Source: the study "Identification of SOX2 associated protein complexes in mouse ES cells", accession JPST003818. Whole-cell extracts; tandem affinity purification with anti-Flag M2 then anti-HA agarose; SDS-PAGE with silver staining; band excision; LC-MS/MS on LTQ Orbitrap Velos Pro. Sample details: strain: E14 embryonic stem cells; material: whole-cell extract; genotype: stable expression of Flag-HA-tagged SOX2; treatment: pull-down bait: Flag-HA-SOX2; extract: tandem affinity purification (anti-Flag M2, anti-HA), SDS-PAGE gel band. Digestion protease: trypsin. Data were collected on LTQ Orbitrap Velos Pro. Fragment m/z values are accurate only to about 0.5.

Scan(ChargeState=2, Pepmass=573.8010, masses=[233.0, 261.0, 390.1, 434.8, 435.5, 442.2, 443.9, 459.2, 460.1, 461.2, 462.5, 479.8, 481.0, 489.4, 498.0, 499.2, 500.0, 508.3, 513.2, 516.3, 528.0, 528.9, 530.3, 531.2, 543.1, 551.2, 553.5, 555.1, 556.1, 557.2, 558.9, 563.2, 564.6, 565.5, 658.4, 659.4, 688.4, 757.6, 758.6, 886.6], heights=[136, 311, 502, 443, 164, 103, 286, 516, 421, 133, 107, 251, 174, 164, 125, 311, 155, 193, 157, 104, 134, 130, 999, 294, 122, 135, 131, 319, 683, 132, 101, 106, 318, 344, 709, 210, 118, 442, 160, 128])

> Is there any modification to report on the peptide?
No, none to report.

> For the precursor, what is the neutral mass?
Mass (neutral) 1145.587 Da, computed as (m/z − 1.00728) × 2.

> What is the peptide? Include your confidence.
1. MEEVKAANVR, probability 99%

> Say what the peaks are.
459.2 y4, 530.3 y5, 658.4 y6, 757.6 y7, 886.6 y8, 443.9 y8 2+, 508.3 y9 2+, 261.0 b2, 390.1 b3, 688.4 b6, 442.2 y4-NH3, 233.0 a2, 564.6 precursor-H2O 2+, 531.2 y5 13C, 659.4 y6 13C, 758.6 y7 13C

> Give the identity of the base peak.
Peak at m/z 530.3, assigned y5: the last 5 residues (AANVR), charge 1+.

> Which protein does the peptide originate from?
Poly [ADP-ribose] polymerase (Parp1, Q921K2), residues 444 to 453.

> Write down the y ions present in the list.
y4, y5, y6, y7, y8 and y9.

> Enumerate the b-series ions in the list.
b2, b3 and b6.